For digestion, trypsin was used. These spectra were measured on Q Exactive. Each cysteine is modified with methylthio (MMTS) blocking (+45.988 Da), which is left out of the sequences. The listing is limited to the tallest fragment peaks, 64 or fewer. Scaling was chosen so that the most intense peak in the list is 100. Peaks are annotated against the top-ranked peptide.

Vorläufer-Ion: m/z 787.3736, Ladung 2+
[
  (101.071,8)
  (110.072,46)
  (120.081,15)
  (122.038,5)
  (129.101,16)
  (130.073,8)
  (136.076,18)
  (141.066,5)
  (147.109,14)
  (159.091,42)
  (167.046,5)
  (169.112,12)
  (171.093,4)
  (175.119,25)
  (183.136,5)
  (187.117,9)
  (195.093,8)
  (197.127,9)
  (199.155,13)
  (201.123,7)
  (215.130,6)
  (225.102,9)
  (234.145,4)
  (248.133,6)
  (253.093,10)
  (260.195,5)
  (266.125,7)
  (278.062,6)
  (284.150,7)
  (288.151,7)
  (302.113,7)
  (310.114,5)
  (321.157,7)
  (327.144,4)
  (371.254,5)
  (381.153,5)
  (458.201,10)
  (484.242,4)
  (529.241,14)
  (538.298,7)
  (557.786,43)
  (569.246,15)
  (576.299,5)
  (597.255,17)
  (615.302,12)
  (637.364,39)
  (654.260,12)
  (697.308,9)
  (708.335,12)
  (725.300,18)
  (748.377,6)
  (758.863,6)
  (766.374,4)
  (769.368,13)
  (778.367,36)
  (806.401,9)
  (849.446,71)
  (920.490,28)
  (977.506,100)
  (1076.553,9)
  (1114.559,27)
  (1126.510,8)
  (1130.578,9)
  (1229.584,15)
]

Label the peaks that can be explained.
175.119 is y1, 538.298 is y4, 637.364 is y5, 849.446 is y7, 920.490 is y8, 977.506 is y9, 1114.559 is y10, 557.786 is y10²⁺, 1229.584 is y11, 615.302 is y11²⁺, 708.335 is y12²⁺, 758.863 is y13²⁺, 654.260 is b6, 725.300 is b7, 321.157 is y2-NH3, 141.066 is b2-H2O, 327.144 is b3-H2O, 697.308 is a7, 778.367 is parent-H2O²⁺, 201.123 is int(SL), 253.093 is int(DH), 266.125 is int(HGA), 302.113 is int(WD), 310.114 is int(DHG), 381.153 is int(DHGA), 110.072 is imm. H, 136.076 is imm. Y, 159.091 is imm. W

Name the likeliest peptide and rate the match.
* GTWDHGAPDVSLYR, almost certain, 99%

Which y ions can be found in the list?
y1, y4, y5, y7, y8, y9, y10, y11, y12 and y13.

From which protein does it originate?
Collagen alpha-1(XII) chain (COL12A1, P13944), residues 1674 to 1687.

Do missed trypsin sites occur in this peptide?
None were missed.

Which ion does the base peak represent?
At m/z 977.506: y9, corresponding to the last 9 residues (GAPDVSLYR), charge 1+.